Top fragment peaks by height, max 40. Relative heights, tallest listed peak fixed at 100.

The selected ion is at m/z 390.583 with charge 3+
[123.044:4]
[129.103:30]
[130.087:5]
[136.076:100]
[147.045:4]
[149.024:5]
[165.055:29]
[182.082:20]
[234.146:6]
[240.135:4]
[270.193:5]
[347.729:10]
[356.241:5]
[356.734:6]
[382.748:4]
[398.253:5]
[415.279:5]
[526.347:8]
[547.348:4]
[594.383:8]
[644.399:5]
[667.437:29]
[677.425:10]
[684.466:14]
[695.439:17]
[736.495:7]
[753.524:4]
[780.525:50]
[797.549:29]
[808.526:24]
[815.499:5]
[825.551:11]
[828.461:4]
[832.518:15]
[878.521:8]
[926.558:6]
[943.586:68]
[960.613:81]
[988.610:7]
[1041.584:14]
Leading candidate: RLQKPSLLSK
Est. probability: 0.90
Could also be: none close
Modifications: none; Formula: C52H96N16O14; Monoisotopic mass: 1168.7292 Da; Bonds covered: 5 of 9; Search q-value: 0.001; From protein: Serine/threonine-protein kinase SIK2 (SIK2, Q9H0K1); Measured neutral mass: 1168.727 Da; Residues whose order the peaks leave open: R1-L2, S6-L8, S9-K10
Fragment ions:
[123.044:4] unknown
[129.103:30] y1-H2O+
[130.087:5] y1-NH3+
[136.076:100] unknown
[147.045:4] unknown
[149.024:5] unknown
[165.055:29] unknown
[182.082:20] unknown
[234.146:6] y2+
[240.135:4] unknown
[270.193:5] b2+
[347.729:10] unknown
[356.241:5] unknown
[356.734:6] unknown
[382.748:4] unknown
[398.253:5] b3+
[415.279:5] unknown
[526.347:8] b4+
[547.348:4] y5+
[594.383:8] unknown
[644.399:5] y6+
[667.437:29] unknown
[677.425:10] unknown
[684.466:14] unknown
[695.439:17] unknown
[736.495:7] unknown
[753.524:4] unknown
[780.525:50] unknown
[797.549:29] unknown
[808.526:24] unknown
[815.499:5] unknown
[825.551:11] unknown
[828.461:4] unknown
[832.518:15] unknown
[878.521:8] unknown
[926.558:6] unknown
[943.586:68] unknown
[960.613:81] unknown
[988.610:7] unknown
[1041.584:14] unknown

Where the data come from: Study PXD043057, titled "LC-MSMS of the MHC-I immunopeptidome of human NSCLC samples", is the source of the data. Taxon: Homo sapiens. Conditions of this sample: material: lung tumor tissue; clinical group: non-small cell lung carcinoma; extract: MHC class I immunoprecipitation (W6/32), eluted peptides. No protease was used to prepare these peptides. The measurements were made on orbitrap.